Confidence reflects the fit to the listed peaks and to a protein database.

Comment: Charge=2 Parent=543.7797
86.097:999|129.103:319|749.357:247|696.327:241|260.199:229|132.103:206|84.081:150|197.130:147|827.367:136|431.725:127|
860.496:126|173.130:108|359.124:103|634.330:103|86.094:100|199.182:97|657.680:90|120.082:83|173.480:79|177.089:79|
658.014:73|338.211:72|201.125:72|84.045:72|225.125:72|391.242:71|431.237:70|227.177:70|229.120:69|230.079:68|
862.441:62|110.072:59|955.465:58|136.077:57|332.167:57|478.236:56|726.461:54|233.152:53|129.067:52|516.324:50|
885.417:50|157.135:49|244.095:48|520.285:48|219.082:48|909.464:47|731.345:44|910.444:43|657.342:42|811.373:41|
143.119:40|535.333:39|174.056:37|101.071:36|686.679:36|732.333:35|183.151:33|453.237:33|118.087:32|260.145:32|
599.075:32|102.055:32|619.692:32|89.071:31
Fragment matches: 132.103 = y1+ +L, 260.199 = y2+ +K, 391.242 = y3+ +M, 520.285 = y4+ +E, 634.330 = y5+ +N, 749.357 = y6+ +D, 862.441 = y7+ +L, 431.725 = y7++, 225.125 = b2+ +[-17.0265]-QI, 338.211 = b3+ +L, 453.237 = b4+ +D, 696.327 = b6+ +NE, 827.367 = b7+ +M, 955.465 = b8+ +K, 478.236 = b8++, 731.345 = y6-H2O+, 732.333 = y6-NH3+, 84.045 = a1+, 197.130 = a2+, 199.182 = int IL-CO, 201.125 = int LD-CO, 227.177 = int IL, 229.120 = int LD, 230.079 = int DN, 244.095 = int NE, 260.145 = int MK, 359.124 = int DNE, 84.081 = immonium K-NH3, 86.097 = immonium L/I, 101.071 = immonium Q, 102.055 = immonium E
Shortlist:
- [-17.0265]-QILDNEMKL | high, 99%
Modifications: cyclisation to pyroglutamate on the N-terminus; Chemical formula: C47H79N11O16S; Intensity explained: 64%; Backbone bonds with an ion: 7 of 8; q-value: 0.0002; Precursor neutral mass: 1085.545 Da

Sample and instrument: Species sampled: Homo sapiens. Experimental condition: run type: fraction series; strain: SK-N-MC expressing HLA-A*02:01; material: cells; health: Ewing sarcoma; treatment: interferon gamma; dose: 100 IU/mL; time: 24 h; extract: HLA class I peptides (bb7.2 immunoprecipitation); fraction: 1. Protease digestion: not performed. Peptides were fragmented with HCD and the spectra were recorded on Orbitrap Fusion.